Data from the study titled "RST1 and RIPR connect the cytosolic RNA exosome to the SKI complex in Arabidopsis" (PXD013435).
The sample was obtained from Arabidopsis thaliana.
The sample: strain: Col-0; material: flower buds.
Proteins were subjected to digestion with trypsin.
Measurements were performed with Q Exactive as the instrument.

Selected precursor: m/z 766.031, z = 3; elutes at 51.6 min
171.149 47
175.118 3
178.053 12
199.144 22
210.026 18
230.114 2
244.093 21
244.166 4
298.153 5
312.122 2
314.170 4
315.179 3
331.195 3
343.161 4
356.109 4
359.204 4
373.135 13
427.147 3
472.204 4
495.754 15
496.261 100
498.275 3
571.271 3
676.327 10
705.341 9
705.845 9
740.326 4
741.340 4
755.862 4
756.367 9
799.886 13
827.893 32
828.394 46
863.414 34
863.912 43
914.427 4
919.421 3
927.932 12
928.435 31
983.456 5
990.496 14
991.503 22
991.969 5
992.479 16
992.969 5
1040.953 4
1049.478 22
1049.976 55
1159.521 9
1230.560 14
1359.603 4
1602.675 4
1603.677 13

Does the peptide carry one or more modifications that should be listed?
No modifications to list.

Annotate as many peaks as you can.
496.261 = y4+ | 171.149 = a2+ | 828.394 = y15++ isotope | 863.912 = y16++ isotope | 863.414 = y16++ | 827.893 = y15++ | 199.144 = b2+ | 1049.478 = y19++ | 244.093 = internal DQ | 373.135 = internal DQE | 927.932 = y17++ | 705.845 = y12++ isotope | 705.341 = y12++ | 991.969 = y18++ | 983.456 = y18-NH3++ | 755.862 = y13++ | 314.170 = b3+ | 359.204 = y3+ | 472.204 = internal VDQE | 740.326 = y6+ | 343.161 = internal VDQ | 1040.953 = y19-NH3++ | 571.271 = b5+ | 919.421 = y17-NH3++ | 175.118 = y1+

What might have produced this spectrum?
1) VVDQEAGSTPSTLRDEDHPSR [almost certain]

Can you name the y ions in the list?
y1, y3, y4, y6, y12, y13, y15, y16, y17, y18 and y19.

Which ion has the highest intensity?
m/z 496.261 is assigned as y4+, that is, the last 4 residues (HPSR), charge 1+.